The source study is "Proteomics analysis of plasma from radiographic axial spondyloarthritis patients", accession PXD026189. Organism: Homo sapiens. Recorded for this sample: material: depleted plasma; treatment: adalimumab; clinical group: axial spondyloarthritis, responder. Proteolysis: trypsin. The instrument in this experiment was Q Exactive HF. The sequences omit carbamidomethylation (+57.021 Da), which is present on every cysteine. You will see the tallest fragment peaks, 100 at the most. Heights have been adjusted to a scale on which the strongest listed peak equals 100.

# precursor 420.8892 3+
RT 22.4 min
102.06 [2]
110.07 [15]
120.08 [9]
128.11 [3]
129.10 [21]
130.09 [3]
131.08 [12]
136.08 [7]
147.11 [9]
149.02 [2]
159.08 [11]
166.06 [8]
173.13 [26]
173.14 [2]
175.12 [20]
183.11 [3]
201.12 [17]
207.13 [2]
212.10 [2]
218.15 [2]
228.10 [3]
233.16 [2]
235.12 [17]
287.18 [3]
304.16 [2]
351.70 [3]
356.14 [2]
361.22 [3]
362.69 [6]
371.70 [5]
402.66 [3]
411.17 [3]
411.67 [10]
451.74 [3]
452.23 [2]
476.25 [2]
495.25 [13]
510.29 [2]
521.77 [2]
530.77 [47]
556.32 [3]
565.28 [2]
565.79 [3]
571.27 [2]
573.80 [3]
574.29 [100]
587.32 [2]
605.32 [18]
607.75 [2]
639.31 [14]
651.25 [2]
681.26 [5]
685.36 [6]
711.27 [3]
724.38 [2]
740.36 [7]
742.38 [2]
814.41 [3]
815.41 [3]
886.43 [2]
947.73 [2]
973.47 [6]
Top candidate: ISASAEELRQ[Deamidated]R, very strong
Modifications: deamidation on Q10
Elemental formula: C51H89N17O20
Explained intensity: 56%
Cleavages seen: 8 of 10
Protein match: Apolipoprotein A-IV (APOA4, P06727)
Species: Homo sapiens
Matched peaks:
102.06 immonium E
131.08 int. SA-CO
159.08 int. SA
173.13 a(2)
175.12 y(1)
183.11 b(2)-H2O
201.12 b(2)
287.18 y(4)^2
304.16 y(2)
351.70 y(5)^2
451.74 y(7)^2
495.25 y(8)^2
521.77 y(9)-H2O^2
530.77 y(9)^2
556.32 y(4)-NH3
565.28 y(10)-H2O^2
565.79 y(10)-H2O^2+i
574.29 y(10)^2
685.36 y(5)-NH3
814.41 y(6)-NH3